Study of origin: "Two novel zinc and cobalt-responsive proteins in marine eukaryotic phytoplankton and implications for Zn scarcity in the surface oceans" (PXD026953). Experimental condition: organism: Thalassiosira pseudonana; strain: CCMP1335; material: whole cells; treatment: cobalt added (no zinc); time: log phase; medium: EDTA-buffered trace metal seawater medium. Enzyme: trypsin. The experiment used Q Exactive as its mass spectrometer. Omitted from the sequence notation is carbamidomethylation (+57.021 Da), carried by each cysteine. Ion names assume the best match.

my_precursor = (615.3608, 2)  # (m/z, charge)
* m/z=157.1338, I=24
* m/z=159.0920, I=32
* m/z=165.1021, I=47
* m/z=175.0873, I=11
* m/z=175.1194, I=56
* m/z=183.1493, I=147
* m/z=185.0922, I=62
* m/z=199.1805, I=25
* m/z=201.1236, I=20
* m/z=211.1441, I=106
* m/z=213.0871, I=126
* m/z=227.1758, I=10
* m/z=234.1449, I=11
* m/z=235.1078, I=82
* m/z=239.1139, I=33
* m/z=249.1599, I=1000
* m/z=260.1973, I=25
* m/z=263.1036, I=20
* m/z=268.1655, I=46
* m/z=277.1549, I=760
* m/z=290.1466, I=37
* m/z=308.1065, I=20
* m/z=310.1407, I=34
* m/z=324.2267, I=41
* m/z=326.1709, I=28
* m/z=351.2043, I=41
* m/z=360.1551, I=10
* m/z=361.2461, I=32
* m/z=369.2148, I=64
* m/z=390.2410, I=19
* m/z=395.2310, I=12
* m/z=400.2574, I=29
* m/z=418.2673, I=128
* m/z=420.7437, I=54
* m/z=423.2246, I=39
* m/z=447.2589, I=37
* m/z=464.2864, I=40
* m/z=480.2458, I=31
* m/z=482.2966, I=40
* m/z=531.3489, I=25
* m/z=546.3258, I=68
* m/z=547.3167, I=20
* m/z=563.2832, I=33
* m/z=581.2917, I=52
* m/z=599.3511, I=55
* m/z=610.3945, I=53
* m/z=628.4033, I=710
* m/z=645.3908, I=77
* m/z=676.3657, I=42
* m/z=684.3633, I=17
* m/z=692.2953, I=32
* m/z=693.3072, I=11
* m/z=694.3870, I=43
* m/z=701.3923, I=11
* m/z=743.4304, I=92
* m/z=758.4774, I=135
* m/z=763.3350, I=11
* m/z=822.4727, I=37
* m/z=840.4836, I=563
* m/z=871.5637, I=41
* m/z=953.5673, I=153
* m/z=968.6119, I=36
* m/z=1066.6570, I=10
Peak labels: a2 = 249.16, b2 = 277.15, y6 = 628.40, y8 = 840.48, y9 = 953.57, internal LP-28 = 183.15, y4 = 418.27, internal PD = 213.09, internal LP = 211.14, y7 = 743.43, internal PIGT = 369.21, internal PD-28 = 185.09, y8(2+) = 420.74, y6-18 = 610.39, internal PDPIGT = 581.29, internal PIG = 268.17, internal LLP = 324.23, internal PIGTL = 482.30, internal LPDP = 423.22, y8-18 = 822.47, internal PDP = 310.14, y3 = 361.25, internal PDPIG = 480.25, y4-18 = 400.26, internal LPD = 326.17, internal LL-28 = 199.18, y5 = 531.35, y2 = 260.20, b3 = 390.24, internal LL = 227.18, y10 = 1066.66
Best match: YLLPDPIGTLK - very strong, 99%
Formula: C59H96N12O16; Calculated mass: 1228.7067 Da; Error: +0.3 ppm; Matched intensity: 80%; Backbone bonds with an ion: 9 of 10; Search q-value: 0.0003; Neutral mass: 1228.707 Da